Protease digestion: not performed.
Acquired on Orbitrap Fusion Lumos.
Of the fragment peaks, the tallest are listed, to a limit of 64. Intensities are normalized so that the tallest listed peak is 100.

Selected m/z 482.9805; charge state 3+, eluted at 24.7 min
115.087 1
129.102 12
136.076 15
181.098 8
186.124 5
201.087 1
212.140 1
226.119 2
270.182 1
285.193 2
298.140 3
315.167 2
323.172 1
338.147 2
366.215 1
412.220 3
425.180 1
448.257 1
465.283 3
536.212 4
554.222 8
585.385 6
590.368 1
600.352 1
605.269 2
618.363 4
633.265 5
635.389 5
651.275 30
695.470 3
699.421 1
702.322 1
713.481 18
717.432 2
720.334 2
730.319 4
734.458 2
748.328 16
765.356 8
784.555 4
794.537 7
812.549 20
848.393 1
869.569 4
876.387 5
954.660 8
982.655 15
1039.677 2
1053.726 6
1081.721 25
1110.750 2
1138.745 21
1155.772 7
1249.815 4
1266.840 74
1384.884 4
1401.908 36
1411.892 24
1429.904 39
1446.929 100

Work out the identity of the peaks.
m/z 136.08: imm. Y
m/z 181.10: y1
m/z 270.18: VGI internal
m/z 285.19: KVG internal
m/z 366.22: y3
m/z 448.26: y4-NH3
m/z 465.28: y4
m/z 585.39: b5
m/z 618.36: y6-NH3
m/z 635.39: y6
m/z 695.47: b6-H2O
m/z 713.48: b6
m/z 717.43: y7-NH3
m/z 734.46: y7
m/z 784.56: a7
m/z 794.54: b7-H2O
m/z 812.55: b7
m/z 869.57: b8
m/z 954.66: a9
m/z 982.66: b9
m/z 1053.73: a10
m/z 1081.72: b10
m/z 1110.75: a11
m/z 1138.75: b11
m/z 1249.82: b12-NH3
m/z 1266.84: b12
m/z 1446.93: precursor

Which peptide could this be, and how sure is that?
AKRTKKVGIVGKY-(amid)
P(correct): 99%
Other contenders: n/a
Probable second peptide in the scan: AEHSEPPQA (2+, m/z 483.22): b2 201.09, y3 315.17, b3 338.15, y4 412.22, b4 425.18, b5 554.22, b6 651.28, b7 748.33, y7 765.36, b8 876.39